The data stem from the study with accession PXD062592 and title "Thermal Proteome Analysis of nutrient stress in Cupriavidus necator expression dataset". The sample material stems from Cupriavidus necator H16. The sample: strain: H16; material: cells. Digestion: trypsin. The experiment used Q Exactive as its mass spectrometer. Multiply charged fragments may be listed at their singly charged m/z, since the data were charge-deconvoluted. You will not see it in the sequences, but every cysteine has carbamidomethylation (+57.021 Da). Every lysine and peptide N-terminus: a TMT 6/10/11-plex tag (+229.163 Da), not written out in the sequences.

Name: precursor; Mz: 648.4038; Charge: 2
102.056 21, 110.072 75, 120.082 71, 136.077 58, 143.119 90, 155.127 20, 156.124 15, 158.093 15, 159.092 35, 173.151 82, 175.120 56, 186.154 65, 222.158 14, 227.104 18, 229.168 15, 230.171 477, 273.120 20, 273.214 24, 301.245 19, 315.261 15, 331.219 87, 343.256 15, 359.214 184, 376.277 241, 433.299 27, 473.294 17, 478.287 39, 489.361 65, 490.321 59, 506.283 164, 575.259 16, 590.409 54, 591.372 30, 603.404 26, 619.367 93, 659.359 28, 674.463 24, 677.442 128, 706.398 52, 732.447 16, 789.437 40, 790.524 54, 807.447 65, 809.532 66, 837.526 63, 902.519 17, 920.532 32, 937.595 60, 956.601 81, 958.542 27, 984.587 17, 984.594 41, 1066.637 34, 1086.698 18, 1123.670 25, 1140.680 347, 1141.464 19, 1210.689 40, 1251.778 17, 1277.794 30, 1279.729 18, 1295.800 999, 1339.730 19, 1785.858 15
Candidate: EFISTIK
Assignment confidence: 0.50
Close rivals: EFLSTIK (0.50)
Mass alone cannot separate the I and L versions.
Neutral mass: 1294.793 Da
Labelled peaks (best match): y1 (376.277); y2 (489.361); y3 (590.409); y4 (677.442); y5 (790.524); y6 (937.595); b1 (359.214); b2 (506.283); b3 (619.367); b4 (706.398); b5 (807.447); b6 (920.532); b5-H2O (789.437); b6-H2O (902.519); a1 (331.219); a2 (478.287); a3 (591.372); precursor (1295.800); imm(E) (102.056); imm(F) (120.082); whole tag (230.171)